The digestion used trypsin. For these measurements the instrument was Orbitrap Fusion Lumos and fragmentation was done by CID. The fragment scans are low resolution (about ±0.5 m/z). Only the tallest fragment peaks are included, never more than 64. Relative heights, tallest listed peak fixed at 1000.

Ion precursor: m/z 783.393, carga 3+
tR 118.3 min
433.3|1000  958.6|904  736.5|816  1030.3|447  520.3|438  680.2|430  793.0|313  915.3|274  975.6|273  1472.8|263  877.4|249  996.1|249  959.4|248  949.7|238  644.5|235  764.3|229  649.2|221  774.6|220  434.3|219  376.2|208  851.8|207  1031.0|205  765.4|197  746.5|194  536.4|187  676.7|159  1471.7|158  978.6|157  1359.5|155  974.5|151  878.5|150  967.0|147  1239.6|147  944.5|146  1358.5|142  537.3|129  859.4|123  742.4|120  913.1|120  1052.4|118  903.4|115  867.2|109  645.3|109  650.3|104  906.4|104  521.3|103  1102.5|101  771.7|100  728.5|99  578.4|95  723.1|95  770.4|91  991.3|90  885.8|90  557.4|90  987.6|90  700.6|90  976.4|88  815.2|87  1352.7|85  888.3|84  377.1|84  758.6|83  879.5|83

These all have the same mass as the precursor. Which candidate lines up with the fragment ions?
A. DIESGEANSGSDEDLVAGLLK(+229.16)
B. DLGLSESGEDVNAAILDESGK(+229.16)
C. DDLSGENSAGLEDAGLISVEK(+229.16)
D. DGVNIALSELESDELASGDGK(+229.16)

Result: B, DLGLSESGEDVNAAILDESGK(+229.16).

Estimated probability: 99%
Identified fragments:
ion	m/z
y1	376.2
y2	433.3
y2 M+1	434.3
y3	520.3
y3 M+1	521.3
b13(2+)	644.5
y4	649.2
y4 M+1	650.3
b14(2+)	680.2
b15(2+)	736.5
y5	764.3
b16(2+)	793.0
y6-H2O	859.4
y6	877.4
y6 M+1	878.5
b9	888.3
b19(2+)	958.6
y17(2+)	975.6
b11	1102.5
b14	1358.5
b15	1471.7